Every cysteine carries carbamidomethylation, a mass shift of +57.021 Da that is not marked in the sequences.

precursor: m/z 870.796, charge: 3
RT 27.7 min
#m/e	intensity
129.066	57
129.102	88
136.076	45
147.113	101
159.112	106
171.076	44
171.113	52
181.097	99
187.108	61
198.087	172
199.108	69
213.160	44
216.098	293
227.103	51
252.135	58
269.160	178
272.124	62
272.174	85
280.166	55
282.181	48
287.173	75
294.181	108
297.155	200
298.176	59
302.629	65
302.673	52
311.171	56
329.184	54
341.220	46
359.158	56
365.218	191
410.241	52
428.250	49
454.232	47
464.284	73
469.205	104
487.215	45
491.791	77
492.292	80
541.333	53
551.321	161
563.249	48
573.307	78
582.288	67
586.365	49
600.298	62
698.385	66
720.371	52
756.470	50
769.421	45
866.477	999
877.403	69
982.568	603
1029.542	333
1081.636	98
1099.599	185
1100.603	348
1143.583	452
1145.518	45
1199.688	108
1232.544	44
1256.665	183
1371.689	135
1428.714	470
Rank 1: WISSQGADTGAASPTVVPEGLGLVAAR (60%) / another sequence or form (40%)
Precursor neutral mass: 2609.366 Da
Annotated peaks:
272.17  a2
491.79  y10^2
492.29  y10^2 M+1
586.37  y6
756.47  y8
982.57  y10
1081.64  y11
1145.52  b12
1232.54  b13

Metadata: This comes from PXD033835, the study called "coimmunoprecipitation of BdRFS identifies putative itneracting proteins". organism=Brachypodium distachyon. The sample: material: leaf; health: healthy; extract: co-immunoprecipitation eluate, in-gel trypsin digest. The peptides result from digestion with trypsin. The fragmentation method was HCD, and the measurements were made on Q Exactive HF.